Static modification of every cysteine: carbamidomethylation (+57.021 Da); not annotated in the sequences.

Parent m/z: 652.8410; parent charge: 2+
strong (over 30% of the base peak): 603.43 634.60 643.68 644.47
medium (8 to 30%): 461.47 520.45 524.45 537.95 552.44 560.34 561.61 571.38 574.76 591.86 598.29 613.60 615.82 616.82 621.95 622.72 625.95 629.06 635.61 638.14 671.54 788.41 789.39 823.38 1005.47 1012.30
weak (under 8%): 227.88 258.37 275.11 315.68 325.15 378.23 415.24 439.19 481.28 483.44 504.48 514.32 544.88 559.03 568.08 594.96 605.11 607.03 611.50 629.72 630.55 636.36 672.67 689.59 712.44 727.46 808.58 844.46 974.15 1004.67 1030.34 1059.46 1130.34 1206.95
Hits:
  VGGSSEVEVGEKK - 99%
PTMs: none
Chemical formula: C54H93N15O22
Intensity explained: 33%
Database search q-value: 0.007
Species: Serendipita vermifera
Observed mass: 1303.667 Da
Residues whose order the peaks leave open: G3-S4, S5-E6, V7-E8, G10-E11
Assignments: 275.11 is y2 | 461.47 is y4 | 560.34 is y5 | 574.76 is y11++ | 598.29 is b7-H2O | 603.43 is y12++ | 643.68 is prec-H2O++ | 727.46 is b8-H2O | 788.41 is y7 | 789.39 is y7 M+1 | 844.46 is b9 | 1004.67 is y9 | 1012.30 is b11-H2O | 1030.34 is b11

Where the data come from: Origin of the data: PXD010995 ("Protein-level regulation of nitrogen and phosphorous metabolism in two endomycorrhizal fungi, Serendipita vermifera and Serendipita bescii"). Biological source: Serendipita vermifera MAFF 305830. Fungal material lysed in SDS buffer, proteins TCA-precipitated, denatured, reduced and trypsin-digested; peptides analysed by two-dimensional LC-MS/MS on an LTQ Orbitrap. Recorded for this sample: method: 2D LC-MS/MS, LTQ Orbitrap. Proteolytic enzyme: trypsin. Expect fragment mass errors of up to 0.5 m/z.